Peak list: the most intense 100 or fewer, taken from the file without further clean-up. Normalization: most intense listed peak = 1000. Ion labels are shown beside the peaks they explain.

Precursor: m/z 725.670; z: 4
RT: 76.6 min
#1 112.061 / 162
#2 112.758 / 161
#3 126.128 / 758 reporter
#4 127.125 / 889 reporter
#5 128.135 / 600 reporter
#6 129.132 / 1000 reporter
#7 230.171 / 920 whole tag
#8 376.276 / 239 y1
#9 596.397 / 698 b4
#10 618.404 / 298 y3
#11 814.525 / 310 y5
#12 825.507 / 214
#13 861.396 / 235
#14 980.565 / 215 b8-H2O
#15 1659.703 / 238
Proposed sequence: [TMT6plex]-IGPVLDSSC[Carbamidomethyl]LQTEVK[TMT6plex]PVLEK[TMT6plex], probability 60%

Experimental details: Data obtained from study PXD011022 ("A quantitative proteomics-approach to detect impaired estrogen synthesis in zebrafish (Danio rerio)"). Organism of origin: Danio rerio. Conditions of this sample: material: testis; time: 21 days exposure. Protease used: trypsin. The instrument was Q Exactive.